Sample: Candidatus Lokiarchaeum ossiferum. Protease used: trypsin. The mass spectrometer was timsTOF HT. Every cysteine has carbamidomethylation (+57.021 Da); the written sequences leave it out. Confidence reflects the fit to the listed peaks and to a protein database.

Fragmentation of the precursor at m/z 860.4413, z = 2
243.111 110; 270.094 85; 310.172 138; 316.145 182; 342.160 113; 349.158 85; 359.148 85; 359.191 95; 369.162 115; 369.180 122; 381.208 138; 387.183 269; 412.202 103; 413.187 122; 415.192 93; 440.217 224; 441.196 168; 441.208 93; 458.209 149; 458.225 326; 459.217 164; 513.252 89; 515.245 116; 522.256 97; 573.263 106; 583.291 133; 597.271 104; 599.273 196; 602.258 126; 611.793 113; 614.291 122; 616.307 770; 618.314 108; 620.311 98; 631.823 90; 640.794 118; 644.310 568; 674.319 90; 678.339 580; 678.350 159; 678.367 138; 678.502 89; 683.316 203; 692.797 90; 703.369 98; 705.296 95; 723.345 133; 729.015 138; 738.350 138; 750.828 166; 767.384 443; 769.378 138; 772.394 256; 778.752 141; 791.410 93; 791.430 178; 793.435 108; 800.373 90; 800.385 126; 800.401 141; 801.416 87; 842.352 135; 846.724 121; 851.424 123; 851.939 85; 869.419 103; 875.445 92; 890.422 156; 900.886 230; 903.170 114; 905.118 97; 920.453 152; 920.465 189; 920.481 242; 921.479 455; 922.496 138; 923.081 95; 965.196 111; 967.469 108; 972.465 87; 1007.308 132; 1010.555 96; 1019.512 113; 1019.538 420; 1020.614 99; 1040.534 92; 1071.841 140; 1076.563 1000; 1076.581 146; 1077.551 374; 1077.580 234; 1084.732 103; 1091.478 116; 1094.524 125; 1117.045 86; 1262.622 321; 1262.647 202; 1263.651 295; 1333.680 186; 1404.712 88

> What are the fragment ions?
310.172 [y2], 381.208 [y3], 678.350 [y6], 791.430 [y7], 920.465 [y8], 1019.538 [y9], 1076.563 [y10], 1262.647 [y11], 631.823 [y11^2+], 1333.680 [y12], 1404.712 [y13], 767.384 [y14^2+], 316.145 [b3], 387.183 [b4], 458.225 [b5], 644.310 [b6], 800.401 [b8], 369.180 [b4-18], 440.217 [b5-18], 683.316 [b7-18], 359.191 [a4], 616.307 [a6], 772.394 [a8], 851.424 [precursor-18^2+], 1263.651 [y11 M+1]

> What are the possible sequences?
#1 SVEAAWGVEIPEAAYK (prob. 0.99)

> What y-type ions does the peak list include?
y2, y3, y6, y7, y8, y9, y10, y11, y12, y13 and y14.

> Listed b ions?
b3, b4, b5, b6 and b8.

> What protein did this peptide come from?
F420-non-reducing hydrogenase vhc subunit A (NEF87_001639, A0ABY6HPB6), residues 79 to 94.